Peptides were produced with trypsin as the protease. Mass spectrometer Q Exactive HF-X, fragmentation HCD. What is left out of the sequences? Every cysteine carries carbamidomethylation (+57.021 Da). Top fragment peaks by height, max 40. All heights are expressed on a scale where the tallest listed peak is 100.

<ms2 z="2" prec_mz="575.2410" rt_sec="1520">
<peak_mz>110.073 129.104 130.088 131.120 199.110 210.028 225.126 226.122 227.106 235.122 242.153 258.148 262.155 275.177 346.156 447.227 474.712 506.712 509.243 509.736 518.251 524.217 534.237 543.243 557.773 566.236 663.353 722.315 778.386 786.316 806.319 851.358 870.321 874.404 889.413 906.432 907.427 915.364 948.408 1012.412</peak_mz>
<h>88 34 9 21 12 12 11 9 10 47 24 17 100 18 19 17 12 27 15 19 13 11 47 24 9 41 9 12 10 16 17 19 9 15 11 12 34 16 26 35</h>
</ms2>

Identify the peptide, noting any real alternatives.
1. HPEFDM(+15.99)DSR [0.99]

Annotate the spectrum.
[(262.16, "y2"), (524.22, "y4"), (786.32, "y6"), (915.36, "y7"), (1012.41, "y8"), (506.71, "y8 2+"), (235.12, "b2"), (722.32, "y6-CH4SO"), (851.36, "y7-CH4SO"), (474.71, "y8-CH4SO 2+"), (346.16, "b3-H2O"), (870.32, "b7-H2O"), (543.24, "precursor-CH4SO 2+"), (566.24, "precursor-H2O 2+"), (199.11, "int PE-CO"), (227.11, "int PE"), (110.07, "imm. H")]

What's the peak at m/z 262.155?
m/z 262.155: y2, the last 2 residues (SR), charge 1+.

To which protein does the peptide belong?
Fructose-1,6-bisphosphatase class 3 (fbp, A0AAW9K4C8, Carnobacterium maltaromaticum), residues 327 to 335.